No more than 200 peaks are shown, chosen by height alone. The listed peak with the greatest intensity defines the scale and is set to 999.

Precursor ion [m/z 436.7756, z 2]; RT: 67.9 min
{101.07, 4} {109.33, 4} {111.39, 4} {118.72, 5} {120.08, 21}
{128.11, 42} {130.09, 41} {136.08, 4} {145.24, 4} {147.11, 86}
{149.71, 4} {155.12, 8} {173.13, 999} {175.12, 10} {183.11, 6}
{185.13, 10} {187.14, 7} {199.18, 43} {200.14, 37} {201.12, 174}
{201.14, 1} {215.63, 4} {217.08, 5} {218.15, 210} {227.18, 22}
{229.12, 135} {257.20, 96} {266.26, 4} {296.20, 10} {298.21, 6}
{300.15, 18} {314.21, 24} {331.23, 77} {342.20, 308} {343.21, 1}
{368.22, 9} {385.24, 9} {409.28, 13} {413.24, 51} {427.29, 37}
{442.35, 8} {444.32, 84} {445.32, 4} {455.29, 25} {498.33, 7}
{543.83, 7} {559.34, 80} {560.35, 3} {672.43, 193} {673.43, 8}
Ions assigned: 147.11 [y1 +K]; 218.15 [y2 +A]; 331.23 [y3 +I]; 444.32 [y4 +L]; 559.34 [y5 +D]; 672.43 [y6 +L]; 201.12 [b2 +SL]; 314.21 [b3 +L]; 130.09 [y1-17]; 200.14 [y2-18]; 427.29 [y4-17]; 183.11 [b2-18]; 296.20 [b3-18]; 173.13 [a2]; 185.13 [int. IA]; 199.18 [int. LL-28]; 227.18 [int. LL]; 229.12 [int. LD]; 298.21 [int. LIA]; 342.20 [int. LLD]; 413.24 [int. DLIA]; 455.29 [int. LLDL]; 201.14 [y2-18 13C]; 343.21 [int. LLD 13C]; 445.32 [y4 13C]; 560.35 [y5 13C]; 673.43 [y6 13C]
Best candidate: SLLDLIAK (prob. 99%)
Formula: C40H73N9O12
Backbone bonds with an ion: 6 of 7
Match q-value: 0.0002
Source protein: DUF5723 domain-containing protein (HMPREF9195_00889, A0AA87NN80)
Precursor neutral mass: 871.537 Da

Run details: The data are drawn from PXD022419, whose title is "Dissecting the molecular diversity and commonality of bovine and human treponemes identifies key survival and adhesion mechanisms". Sample conditions: material: cell pellet. Digestion enzyme: trypsin. Measured on Q Exactive.